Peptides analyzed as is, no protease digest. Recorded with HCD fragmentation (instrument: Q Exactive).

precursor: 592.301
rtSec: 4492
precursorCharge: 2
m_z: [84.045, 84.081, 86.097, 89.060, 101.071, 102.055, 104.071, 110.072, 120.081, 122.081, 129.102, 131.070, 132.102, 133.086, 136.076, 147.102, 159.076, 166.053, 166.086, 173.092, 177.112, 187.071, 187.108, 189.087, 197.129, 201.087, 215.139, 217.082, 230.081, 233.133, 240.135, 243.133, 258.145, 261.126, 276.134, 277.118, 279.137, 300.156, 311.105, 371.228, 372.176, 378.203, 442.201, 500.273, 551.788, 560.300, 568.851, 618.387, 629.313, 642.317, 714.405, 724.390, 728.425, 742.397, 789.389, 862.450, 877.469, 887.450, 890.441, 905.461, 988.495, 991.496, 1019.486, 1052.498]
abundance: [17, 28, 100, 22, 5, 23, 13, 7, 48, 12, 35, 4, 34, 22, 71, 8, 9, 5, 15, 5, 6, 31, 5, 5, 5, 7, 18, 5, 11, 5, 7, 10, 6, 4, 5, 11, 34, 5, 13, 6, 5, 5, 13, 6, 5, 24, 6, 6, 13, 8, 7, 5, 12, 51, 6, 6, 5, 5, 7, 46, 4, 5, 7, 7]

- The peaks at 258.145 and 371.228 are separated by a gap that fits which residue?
  Peak-to-peak difference 113.083; matches leucine or isoleucine (L/I), residue mass 113.084.

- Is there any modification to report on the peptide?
  Yes. Modification list: oxidation on M8.

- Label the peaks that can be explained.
  84.045 imm E-H2O, 84.081 imm K-NH3, 86.097 imm L/I, 102.055 imm E, 132.102 y1, 136.076 imm Y, 215.139 y2-CH4SO, 240.135 b2-H2O, 243.133 int EL, 258.145 b2, 261.126 y2-H2O, 279.137 y2, 311.105 int YM[+15.9949], 371.228 b3, 372.176 int ELE, 378.203 y3-CH4SO, 442.201 y3, 500.273 b4, 560.300 parent-CH4SO 2+, 629.313 b5, 714.405 a6, 724.390 b6-H2O, 742.397 b6, 862.450 y7-CH4SO, 877.469 a7, 887.450 b7-H2O, 905.461 b7, 988.495 b8-CH4SO, 991.496 y8-CH4SO, 1052.498 b8

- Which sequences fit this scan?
  #1 KELEEIYM[+15.9949]L, secure

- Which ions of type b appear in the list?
  b2, b3, b4, b5, b6, b7 and b8.